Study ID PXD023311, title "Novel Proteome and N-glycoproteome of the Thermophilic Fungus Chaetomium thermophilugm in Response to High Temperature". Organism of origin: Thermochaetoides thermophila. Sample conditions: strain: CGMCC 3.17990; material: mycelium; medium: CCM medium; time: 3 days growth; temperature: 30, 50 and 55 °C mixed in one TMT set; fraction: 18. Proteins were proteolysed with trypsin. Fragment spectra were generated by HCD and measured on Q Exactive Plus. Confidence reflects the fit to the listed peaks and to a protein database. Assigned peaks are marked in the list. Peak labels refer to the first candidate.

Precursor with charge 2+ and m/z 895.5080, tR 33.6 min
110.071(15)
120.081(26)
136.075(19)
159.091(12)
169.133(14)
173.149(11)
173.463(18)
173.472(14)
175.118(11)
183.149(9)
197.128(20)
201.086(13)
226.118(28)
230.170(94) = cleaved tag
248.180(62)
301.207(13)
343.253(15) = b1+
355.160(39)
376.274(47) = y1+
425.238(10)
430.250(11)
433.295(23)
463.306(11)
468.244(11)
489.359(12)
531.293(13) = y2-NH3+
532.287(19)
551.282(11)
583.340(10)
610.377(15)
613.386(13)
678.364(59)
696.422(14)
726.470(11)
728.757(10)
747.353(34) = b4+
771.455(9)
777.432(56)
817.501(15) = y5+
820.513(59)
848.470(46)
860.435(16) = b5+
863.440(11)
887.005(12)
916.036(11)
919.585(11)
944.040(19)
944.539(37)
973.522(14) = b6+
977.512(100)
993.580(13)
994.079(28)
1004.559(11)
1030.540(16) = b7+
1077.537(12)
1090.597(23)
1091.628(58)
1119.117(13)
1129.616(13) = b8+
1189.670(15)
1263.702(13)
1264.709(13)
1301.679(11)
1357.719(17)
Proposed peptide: [+229.1629]-IC[+57.0215]EDILGVLD[+57.0215]K[+229.1629] (0.40)
Neutral mass: 1789.001 Da